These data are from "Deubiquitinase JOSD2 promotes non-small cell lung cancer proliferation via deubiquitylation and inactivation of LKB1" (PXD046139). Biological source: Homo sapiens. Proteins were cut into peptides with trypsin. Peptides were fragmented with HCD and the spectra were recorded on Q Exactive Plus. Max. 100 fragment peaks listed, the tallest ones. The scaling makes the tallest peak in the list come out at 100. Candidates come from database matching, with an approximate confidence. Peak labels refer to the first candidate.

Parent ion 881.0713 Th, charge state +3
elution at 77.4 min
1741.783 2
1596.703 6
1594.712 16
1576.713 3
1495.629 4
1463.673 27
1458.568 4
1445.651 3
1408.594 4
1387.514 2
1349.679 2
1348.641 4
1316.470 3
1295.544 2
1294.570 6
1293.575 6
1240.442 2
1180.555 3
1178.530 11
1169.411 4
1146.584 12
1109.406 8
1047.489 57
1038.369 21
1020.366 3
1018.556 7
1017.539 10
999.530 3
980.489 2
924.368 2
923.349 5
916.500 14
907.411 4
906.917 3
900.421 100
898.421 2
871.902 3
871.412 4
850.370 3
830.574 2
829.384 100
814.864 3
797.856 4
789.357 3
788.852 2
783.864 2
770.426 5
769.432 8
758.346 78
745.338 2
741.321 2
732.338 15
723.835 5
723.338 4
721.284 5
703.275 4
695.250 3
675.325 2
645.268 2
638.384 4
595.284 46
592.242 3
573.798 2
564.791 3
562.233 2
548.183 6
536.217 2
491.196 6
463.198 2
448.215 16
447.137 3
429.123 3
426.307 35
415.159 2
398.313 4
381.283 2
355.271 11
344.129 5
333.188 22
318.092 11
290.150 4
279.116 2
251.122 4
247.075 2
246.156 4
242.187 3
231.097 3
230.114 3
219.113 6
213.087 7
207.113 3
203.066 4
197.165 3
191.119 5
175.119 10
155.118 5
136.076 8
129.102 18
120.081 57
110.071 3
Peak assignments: y1 +R at 175.12; y2 +A at 246.16; y3 +S at 333.19; y4 +D at 448.22; y5 +F at 595.28; y6 +Y at 758.35; y7 +A at 829.38; y8 +A at 900.42; y9 +F at 1047.49; y10 +M at 1178.53; y12 +DD at 1408.59; y13 +S at 1495.63; b2 +KL at 242.19; b3 +L at 355.27; b4 +A at 426.31; b6 +PD at 638.38; b7 +M at 769.43; b8 +F at 916.50; b9 +T at 1017.54; b10 +E at 1146.58; b10^2+ at 573.80; b12 +SD at 1348.64; b13 +D at 1463.67; b13^2+ at 732.34; b14 +M at 1594.71; b14^2+ at 797.86; b15 +F at 1741.78; b16^2+ +A at 906.92; y6-NH3 at 741.32; b9-H2O at 999.53; b10-H2O^2+ at 564.79; b13-H2O at 1445.65; b13-H2O^2+ at 723.34; b13-NH3^2+ at 723.84; b14-H2O at 1576.71; b14-H2O^2+ at 788.85; b14-NH3^2+ at 789.36; a4 at 398.31; int FA-CO at 191.12; int SD at 203.07; int PD at 213.09; int FA at 219.11; int TE at 231.10; int DM at 247.08; int MF-CO at 251.12; int MF at 279.12; int FAA at 290.15; int SDD at 318.09; int PDM at 344.13; int ESDD at 447.14; int PDMF at 491.20; int PDMFT at 592.24; int PDMFTE at 721.28; imm F at 120.08; imm Y at 136.08; b16^2+ 13C at 907.41
Candidate peptides:
- KLLAPDMFTESDDMFAAYFDSAR (firm, 99%)
Monoisotopic mass: 2640.1876 Da | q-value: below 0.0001 | Species: Homo sapiens | Stretches of unproven order: K1-L2, P5-D6